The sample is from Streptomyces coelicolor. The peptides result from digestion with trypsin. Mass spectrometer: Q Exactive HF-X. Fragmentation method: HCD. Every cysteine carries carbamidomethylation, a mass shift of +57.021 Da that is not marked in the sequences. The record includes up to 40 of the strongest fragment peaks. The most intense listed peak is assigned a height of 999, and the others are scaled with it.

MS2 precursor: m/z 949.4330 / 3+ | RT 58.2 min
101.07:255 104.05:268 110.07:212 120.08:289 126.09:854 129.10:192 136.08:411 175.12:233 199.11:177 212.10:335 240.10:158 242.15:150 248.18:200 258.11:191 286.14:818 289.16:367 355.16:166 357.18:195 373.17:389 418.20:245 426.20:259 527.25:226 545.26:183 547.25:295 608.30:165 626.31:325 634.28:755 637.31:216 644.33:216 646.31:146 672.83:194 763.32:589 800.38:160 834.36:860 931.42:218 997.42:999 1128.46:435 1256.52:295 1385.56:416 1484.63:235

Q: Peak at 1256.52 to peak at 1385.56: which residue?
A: gap=129.04; residue=glutamate (E); residue mass=129.04

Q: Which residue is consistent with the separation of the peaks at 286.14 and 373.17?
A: They sit 87.03 apart, and that matches serine (S) (residue mass 87.03).

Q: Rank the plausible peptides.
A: DK[+42.0106]SATVSSMIQTAVEQMYAESEENR - 0.99

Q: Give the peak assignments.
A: [(101.07, "immonium Q"), (104.05, "immonium M"), (126.09, "immonium K(ac)-NH3"), (136.08, "immonium Y"), (175.12, "y1"), (240.10, "EQ-H2O internal"), (242.15, "IQ internal"), (258.11, "EQ internal"), (286.14, "b2"), (289.16, "y2"), (355.16, "b3-H2O"), (357.18, "b7-H2O^2"), (373.17, "b3"), (418.20, "y3"), (426.20, "b4-H2O"), (527.25, "b5-H2O"), (545.26, "b5"), (547.25, "y4"), (626.31, "b6-H2O"), (634.28, "y5"), (637.31, "b12-H2O^2"), (644.33, "b6"), (646.31, "b12^2"), (672.83, "b13-H2O^2"), (763.32, "y6"), (800.38, "b8-H2O"), (834.36, "y7"), (931.42, "b9-H2O"), (997.42, "y8"), (1128.46, "y9"), (1256.52, "y10"), (1385.56, "y11"), (1484.63, "y12")]

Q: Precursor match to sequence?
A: The calculated m/z comes out at 949.4321, for an error of +0.9 ppm.

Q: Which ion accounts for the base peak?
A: For m/z 997.42, the assignment is y8: the last 8 residues (YAESEENR), charge 1+.

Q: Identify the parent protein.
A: Proteasome-associated ATPase (arc, Q9RJ58), residues 448 to 472.